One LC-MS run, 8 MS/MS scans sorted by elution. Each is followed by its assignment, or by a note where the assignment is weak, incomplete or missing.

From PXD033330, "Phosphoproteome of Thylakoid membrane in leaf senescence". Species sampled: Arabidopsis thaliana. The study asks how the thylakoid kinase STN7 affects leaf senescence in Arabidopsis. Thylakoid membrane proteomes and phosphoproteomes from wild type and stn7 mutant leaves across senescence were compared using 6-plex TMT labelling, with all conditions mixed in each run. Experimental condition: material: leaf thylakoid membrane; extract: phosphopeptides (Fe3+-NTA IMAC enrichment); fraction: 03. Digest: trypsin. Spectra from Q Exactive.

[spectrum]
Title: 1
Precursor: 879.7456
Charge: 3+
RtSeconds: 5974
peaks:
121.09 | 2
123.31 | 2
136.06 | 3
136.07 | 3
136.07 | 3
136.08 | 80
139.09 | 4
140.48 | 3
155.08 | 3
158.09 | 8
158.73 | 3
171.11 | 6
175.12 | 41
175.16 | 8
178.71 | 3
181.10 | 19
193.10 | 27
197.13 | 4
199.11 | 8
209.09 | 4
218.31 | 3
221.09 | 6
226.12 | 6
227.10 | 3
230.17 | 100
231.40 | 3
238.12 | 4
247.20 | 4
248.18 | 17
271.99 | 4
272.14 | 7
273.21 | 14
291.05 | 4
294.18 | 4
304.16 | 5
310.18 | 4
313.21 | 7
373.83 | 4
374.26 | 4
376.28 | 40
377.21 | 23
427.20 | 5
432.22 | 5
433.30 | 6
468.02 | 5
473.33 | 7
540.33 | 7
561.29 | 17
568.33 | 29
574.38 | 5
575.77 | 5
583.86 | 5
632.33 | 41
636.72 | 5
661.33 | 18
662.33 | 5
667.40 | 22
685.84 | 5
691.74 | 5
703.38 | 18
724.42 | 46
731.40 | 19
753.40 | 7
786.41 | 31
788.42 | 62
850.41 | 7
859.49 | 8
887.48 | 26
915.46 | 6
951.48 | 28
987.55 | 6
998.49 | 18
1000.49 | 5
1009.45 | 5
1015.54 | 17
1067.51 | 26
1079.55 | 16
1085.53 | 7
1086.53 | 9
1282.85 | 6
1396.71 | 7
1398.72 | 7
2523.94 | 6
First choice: (tmt)-M(ox)PSAVGYQPTLS(ph)TEM(ox)GTLQER
Confidence: about even
Runners-up: (tmt)-M(ox)PSAVGYQPTLST(ph)EM(ox)GTLQER - less likely; (tmt)-M(ox)PSAVGYQPT(ph)LSTEM(ox)GTLQER - less likely
Source protein: ATP synthase subunit beta, chloroplastic (atpB, P19366); Residues: 292-312
Fragment assignments (top candidate):
mz,ion
136.08,imm(Y)
158.09,y1-NH3
175.12,y1
230.17,whole tag
304.16,y2
377.21,b1
432.22,y3
561.29,b3
568.33,b4-CH4SO
632.33,b4
667.40,b5-CH4SO
703.38,y6
724.42,b6-CH4SO
731.40,b5
786.41,y7-CH4SO
788.42,b6
850.41,y7
887.48,b7-CH4SO
915.46,y8-CH4SO
951.48,b7
1015.54,b8-CH4SO
1079.55,b8

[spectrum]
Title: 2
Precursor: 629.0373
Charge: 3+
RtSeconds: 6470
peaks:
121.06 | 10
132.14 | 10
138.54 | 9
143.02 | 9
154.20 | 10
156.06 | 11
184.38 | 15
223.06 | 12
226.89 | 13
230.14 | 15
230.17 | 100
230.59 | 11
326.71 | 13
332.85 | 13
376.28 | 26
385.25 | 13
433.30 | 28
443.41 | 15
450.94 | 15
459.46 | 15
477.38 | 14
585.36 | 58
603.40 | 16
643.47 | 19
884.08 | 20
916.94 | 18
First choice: (tmt)-LGANVGSAQGPTGLGK(tmt)
Confidence: highly likely
Runners-up: n/a
Intensity explained: 45%; Source protein: Photosystem II CP43 reaction center protein (psbC, P56778); Residues: 324-339; Residues whose order the peaks leave open: L1-N4, V5-T12, G13-L14
Fragment assignments:
mz,ion
230.17,whole tag
376.28,y1
433.30,y2
585.36,b4
603.40,y4

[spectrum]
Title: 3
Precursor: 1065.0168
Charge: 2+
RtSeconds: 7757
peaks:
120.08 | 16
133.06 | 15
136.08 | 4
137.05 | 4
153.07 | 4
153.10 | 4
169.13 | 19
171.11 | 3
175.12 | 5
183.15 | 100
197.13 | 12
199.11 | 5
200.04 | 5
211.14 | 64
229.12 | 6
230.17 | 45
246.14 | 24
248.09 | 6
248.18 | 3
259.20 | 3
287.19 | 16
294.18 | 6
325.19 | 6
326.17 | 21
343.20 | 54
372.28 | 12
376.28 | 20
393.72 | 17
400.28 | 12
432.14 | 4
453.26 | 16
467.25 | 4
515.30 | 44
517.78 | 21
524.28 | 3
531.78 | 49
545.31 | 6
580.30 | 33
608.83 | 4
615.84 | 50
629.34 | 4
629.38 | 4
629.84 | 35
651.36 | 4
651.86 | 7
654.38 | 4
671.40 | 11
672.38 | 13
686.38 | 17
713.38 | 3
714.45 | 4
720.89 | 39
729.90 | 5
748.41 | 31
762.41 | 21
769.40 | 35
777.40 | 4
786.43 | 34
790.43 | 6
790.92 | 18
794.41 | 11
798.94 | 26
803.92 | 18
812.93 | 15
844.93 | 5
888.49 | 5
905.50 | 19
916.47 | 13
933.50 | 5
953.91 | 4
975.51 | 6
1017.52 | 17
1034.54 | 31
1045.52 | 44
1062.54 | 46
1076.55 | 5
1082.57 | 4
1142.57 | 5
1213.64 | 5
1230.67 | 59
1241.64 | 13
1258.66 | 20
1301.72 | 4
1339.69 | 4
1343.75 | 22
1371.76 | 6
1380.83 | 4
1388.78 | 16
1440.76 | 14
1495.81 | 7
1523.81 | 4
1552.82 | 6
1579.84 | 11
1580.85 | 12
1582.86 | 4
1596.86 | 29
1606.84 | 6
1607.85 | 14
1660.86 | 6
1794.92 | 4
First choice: (tmt)-GIDRDFEPVLS(ph)M(ox)TPLN
Confidence: highly likely
Runners-up: (tmt)-GIDRDFEPVLSM(ox)T(ph)PLN - less likely
Intensity explained: 50%; Source protein: Photosystem II CP43 reaction center protein (psbC, P56778); Residues: 458-473; Residues whose order the peaks leave open: S11-T13
Fragment assignments (top candidate):
mz,ion
120.08,imm(F)
133.06,y1
229.12,y2-NH3
230.17,whole tag
246.14,y2
259.20,a1
287.19,b1
325.19,y3-H2O
326.17,y3-NH3
343.20,y3
372.28,a2
400.28,b2
515.30,b3
580.30,b8++
629.84,b9++
654.38,b4-NH3
671.40,b4
686.38,b10++
720.89,b11-H3PO4++
769.40,b5-NH3
786.43,b5
794.41,b12-H3PO4++
844.93,b13-H3PO4++
905.50,a6
916.47,b6-NH3
933.50,b6
1034.54,a7
1045.52,b7-NH3
1062.54,b7
1142.57,b8-NH3
1230.67,a9
1241.64,b9-NH3
1258.66,b9
1343.75,a10
1371.76,b10
1440.76,b11-H3PO4

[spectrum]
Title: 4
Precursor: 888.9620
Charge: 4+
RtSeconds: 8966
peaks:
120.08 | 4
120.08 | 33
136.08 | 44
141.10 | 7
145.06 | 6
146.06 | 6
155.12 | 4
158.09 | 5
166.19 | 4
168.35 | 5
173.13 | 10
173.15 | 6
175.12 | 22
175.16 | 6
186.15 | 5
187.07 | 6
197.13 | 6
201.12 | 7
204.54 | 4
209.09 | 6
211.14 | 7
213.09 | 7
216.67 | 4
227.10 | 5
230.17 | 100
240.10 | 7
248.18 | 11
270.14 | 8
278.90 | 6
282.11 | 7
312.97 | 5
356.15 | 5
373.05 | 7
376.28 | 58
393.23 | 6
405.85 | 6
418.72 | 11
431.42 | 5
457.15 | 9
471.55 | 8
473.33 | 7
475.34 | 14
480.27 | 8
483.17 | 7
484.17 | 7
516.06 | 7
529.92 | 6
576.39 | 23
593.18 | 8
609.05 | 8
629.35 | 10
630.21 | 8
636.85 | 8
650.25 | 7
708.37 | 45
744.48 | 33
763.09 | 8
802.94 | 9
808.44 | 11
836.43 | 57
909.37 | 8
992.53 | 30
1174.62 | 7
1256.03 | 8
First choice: (tmt)-YSVEQVGVTVEFYGGELNGVSYSDPATVK(tmt)
Confidence: highly likely
Runners-up: n/a
Intensity explained: 62%; Source protein: Photosystem II CP47 reaction center protein (psbB, P56777); Residues: 390-418; Residues whose order the peaks leave open: V3-E4, V6-G7, V8-D24, P25-A26
Fragment assignments:
mz,ion
120.08,imm(F)
136.08,imm(Y)
173.13,internal VT-CO
187.07,internal GE
201.12,internal VT
213.09,internal DP
230.17,whole tag
270.14,internal PAT
376.28,y1
393.23,b1
475.34,y2
480.27,b2
576.39,y3
708.37,b4
744.48,y5
808.44,a5
836.43,b5
992.53,b7
1174.62,b9-H2O

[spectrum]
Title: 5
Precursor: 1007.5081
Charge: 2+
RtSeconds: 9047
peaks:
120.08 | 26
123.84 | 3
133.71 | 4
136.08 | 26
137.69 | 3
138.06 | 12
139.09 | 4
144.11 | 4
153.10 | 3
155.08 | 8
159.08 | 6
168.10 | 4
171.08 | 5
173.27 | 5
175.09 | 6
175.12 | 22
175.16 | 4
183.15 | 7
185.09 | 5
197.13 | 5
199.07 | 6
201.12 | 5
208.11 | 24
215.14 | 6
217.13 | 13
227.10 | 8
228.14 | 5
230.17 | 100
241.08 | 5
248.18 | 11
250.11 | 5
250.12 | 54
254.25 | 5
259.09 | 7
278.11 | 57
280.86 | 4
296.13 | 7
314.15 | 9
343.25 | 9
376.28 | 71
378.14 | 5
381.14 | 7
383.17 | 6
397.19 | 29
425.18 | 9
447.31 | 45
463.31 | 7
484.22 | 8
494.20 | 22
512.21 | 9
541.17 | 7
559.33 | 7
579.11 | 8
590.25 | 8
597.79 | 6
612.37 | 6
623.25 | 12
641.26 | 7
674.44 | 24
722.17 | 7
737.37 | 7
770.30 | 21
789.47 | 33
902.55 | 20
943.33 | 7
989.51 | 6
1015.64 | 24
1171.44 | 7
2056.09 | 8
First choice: (ac)-SS(ph)PFSEEILIDNLAK(tmt)
Confidence: more likely than not
Runners-up: (ac)-S(ph)SPFSEEILIDNLAK(tmt) - less likely
Fragment assignments (top candidate):
mz,ion
120.08,imm(F)
199.07,b2-H3PO4
230.17,whole tag
296.13,b3-H3PO4
376.28,y1
447.31,y2
541.17,b4
590.25,internal PFSEE
674.44,y4
789.47,y5
902.55,y6
1015.64,y7

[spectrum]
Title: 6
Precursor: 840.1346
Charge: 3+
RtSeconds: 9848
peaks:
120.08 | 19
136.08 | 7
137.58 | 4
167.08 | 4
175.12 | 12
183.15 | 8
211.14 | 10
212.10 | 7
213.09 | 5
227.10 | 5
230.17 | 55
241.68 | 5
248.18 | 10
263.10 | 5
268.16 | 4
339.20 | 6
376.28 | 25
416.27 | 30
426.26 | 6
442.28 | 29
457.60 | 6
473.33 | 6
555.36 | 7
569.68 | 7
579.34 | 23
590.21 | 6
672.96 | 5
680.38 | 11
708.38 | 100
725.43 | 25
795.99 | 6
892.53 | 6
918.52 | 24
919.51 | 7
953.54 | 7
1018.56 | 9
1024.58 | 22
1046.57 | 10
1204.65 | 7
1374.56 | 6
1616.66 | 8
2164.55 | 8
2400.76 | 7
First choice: (tmt)-SVYEPLQTGLIAIDSM(ox)IPIGR
Confidence: highly likely
Runners-up: n/a
Intensity explained: 70%; Source protein: ATP synthase subunit alpha, chloroplastic (atpA, P56757); Residues: 142-162; Residues whose order the peaks leave open: S1-V2, P5-L6, T8-G9, L10-M16, P18-G20
Fragment assignments:
mz,ion
136.08,imm(Y)
175.12,y1
183.15,internal PL-CO
211.14,internal PL
227.10,internal EP
230.17,whole tag
268.16,internal PIG
339.20,internal PLQ
416.27,b2
442.28,y4
555.36,y5
579.34,b3
680.38,a4
708.38,b4
725.43,y7-CH4SO
918.52,b6
953.54,y9-CH4SO
1024.58,y10-CH4SO
1046.57,b7
1204.65,b9

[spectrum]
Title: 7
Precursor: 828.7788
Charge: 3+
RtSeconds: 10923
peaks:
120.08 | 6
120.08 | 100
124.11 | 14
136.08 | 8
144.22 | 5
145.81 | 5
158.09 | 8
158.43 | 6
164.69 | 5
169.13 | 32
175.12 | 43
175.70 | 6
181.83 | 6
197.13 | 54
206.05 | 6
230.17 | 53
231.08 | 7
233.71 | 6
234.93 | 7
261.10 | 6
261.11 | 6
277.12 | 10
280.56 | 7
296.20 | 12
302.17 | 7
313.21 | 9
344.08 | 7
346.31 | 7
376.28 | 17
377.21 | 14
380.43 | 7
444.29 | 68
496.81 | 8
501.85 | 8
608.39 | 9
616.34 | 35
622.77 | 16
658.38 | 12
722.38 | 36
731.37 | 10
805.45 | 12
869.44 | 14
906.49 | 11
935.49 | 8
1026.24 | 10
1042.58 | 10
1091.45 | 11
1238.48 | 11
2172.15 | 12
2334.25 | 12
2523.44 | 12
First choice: (tmt)-M(ox)PTFFETFPVVLVDGDGIVR
Confidence: highly likely
Runners-up: n/a
Intensity explained: 64%; Source protein: Photosystem II CP47 reaction center protein (psbB, P56777); Residues: 359-378; Residues whose order the peaks leave open: P2-F4, E6-V10, V11-V13, G15-D16, G17-V19
Fragment assignments:
mz,ion
120.08,imm(F)
158.09,y1-NH3
169.13,internal PV-CO
175.12,y1
197.13,internal PV
230.17,whole tag
277.12,internal FE
296.20,internal PVV
377.21,b1
444.29,y4
616.34,y6
658.38,b4-CH4SO
722.38,b4
731.37,y7
805.45,b5-CH4SO
869.44,b5
1042.58,y10

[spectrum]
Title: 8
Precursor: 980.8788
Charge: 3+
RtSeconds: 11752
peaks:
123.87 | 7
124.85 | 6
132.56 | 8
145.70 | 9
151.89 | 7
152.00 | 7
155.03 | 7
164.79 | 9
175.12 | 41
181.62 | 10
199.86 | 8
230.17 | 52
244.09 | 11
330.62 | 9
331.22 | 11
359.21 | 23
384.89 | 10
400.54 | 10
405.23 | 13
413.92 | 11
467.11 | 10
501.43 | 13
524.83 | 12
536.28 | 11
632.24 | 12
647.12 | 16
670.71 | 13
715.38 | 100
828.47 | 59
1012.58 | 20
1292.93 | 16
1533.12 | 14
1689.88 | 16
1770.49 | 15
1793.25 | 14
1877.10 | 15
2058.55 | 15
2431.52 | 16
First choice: (tmt)-ELQDIIAILGLDELSEEDRLTVAR
Confidence: about even
Runners-up: n/a
Fragment assignments:
mz,ion
175.12,y1
230.17,whole tag
244.09,internal QD
331.22,a1
359.21,b1
715.38,b4
828.47,b5
1012.58,b7